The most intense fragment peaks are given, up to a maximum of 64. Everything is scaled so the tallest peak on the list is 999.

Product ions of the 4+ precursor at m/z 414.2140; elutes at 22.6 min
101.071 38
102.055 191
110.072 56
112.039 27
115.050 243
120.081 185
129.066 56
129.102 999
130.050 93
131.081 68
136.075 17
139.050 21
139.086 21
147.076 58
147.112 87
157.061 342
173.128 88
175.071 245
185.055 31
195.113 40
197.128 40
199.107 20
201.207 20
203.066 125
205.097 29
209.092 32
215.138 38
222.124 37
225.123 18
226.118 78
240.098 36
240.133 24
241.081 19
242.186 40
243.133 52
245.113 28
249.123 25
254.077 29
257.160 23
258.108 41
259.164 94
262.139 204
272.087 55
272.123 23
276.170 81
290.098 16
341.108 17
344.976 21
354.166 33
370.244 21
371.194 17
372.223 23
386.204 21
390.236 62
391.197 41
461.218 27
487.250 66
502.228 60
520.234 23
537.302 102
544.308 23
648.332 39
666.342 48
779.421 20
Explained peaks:
101.071 → Imm-Q
102.055 → Imm-E
120.081 → Imm-F
129.102 → y1-H2O
147.112 → y1
175.071 → a2
185.055 → b2-H2O
203.066 → b2
245.113 → y2-NH3
262.139 → y2
272.087 → b3-H2O
290.098 → b3
370.244 → LKQ internal
371.194 → QEL internal
372.223 → y3-H2O
386.204 → KQE internal
390.236 → y3
391.197 → FKD internal
537.302 → y4
648.332 → y5-H2O
666.342 → y5
779.421 → y6
Putative peptide: SDSSLKQELEFKDK, 99%
Mods: none | Molecular formula: C71H116N18O27 | Precursor error: +0.7 ppm | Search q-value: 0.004 | Organism: Pseudomonas aeruginosa | Residues whose order the peaks leave open: S1-D2, S4-E8

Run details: The sample originates from Pseudomonas aeruginosa PAO1. Experimental condition: strain: MPAO1 mvaU-His; material: purified MvaU-His protein (gel band). The protease here was trypsin. These spectra were measured on Q Exactive.